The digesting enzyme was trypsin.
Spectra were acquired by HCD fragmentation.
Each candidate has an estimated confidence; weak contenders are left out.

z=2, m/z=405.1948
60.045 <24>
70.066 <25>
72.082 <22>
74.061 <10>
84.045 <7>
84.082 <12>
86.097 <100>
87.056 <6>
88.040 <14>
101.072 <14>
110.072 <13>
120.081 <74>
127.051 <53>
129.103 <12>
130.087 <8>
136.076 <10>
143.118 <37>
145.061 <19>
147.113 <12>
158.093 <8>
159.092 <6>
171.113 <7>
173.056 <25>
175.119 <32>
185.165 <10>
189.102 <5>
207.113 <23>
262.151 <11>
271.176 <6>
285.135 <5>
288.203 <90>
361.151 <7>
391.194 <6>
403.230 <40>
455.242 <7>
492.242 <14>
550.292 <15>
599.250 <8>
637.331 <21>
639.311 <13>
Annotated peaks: y_1 = 175.119; y_2 = 288.203; y_3 = 403.230; y_5 = 637.331; b_2 = 173.056; y_1-NH3 = 158.093; y_2-NH3 = 271.176; a_2 = 145.061; S immonium = 60.045; L/I immonium = 86.097; D immonium = 88.040; F immonium = 120.081
Sequences that fit:
- GDSFDIR [firm]
PTMs: none; Elemental formula: C34H52N10O13; Calculated monoisotopic mass: 808.3715 Da; Share of listed intensity explained: 54%; Bonds covered: 4 of 6; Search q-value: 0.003; Measured neutral mass: 808.375 Da